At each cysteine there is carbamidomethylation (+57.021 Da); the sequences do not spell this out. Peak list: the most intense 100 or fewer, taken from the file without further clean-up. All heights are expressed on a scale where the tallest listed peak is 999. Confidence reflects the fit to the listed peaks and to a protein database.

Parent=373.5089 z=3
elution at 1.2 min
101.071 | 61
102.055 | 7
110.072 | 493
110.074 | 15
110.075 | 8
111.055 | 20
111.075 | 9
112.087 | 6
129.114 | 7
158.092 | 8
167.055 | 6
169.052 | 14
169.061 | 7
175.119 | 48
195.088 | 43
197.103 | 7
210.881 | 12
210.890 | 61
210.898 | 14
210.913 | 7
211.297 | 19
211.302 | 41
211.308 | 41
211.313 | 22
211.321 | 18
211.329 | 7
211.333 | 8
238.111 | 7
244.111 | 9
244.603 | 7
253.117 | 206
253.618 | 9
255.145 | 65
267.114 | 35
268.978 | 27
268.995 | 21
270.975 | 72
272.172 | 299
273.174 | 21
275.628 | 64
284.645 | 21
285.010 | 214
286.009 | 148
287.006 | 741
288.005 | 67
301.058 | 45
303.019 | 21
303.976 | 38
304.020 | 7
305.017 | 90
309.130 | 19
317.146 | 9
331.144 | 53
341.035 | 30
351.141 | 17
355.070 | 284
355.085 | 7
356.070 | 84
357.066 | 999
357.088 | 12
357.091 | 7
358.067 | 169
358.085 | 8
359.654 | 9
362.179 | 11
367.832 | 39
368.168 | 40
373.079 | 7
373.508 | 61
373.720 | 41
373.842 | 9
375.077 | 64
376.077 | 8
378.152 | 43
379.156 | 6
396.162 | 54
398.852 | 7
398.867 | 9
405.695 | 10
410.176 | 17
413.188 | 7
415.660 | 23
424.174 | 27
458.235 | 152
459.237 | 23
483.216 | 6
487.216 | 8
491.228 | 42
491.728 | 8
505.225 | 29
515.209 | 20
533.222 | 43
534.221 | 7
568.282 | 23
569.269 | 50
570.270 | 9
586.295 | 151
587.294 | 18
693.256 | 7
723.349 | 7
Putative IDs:
1. HGNSHQGEPR - 0.99
Modifications: none
Precursor mass error: +3.2 ppm
Explained intensity: 35%
Cleavages seen: 9 of 9
Protein match: Keratin, type I cytoskeletal 10 (KRT10, P13645)
Species: Homo sapiens
Measured neutral mass: 1117.505 Da
Assignments: 175.12 y1 | 272.17 y2 | 458.24 y4 | 586.30 y5 | 723.35 y6 | 362.18 y6(2+) | 405.70 y7(2+) | 491.23 y9(2+) | 195.09 b2 | 309.13 b3 | 396.16 b4 | 533.22 b5 | 267.11 b5(2+) | 331.14 b6(2+) | 359.65 b7(2+) | 424.17 b8(2+) | 158.09 y1-NH3 | 255.15 y2-NH3 | 568.28 y5-H2O | 569.27 y5-NH3 | 284.65 y5-H2O(2+) | 378.15 b4-H2O | 515.21 b5-H2O | 351.14 b7-NH3(2+) | 415.66 b8-NH3(2+) | 368.17 a4 | 505.23 a5 | 367.83 prec-NH3(3+) | 373.51 prec(3+) | 410.18 internal SHQG | 101.07 immonium Q | 102.06 immonium E | 110.07 immonium H | 112.09 immonium R-NH3 | 129.11 immonium R | 273.17 y2 13C | 373.84 prec(3+) 13C | 379.16 b4-H2O 13C | 459.24 y4 13C | 491.73 y9(2+) 13C | 534.22 b5 13C | 570.27 y5-NH3 13C | 587.29 y5 13C

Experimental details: The sample under study is from Mus musculus. The sample: material: brain hemisphere dissociated cells; genotype: wild type (R6/2 littermate); treatment: not cross-linked; extract: oligo(dT) pull-down of RNA-bound peptides; method: Q Exactive HF, C18 nanoLC, DDA. Protease: trypsin. Fragmented using HCD.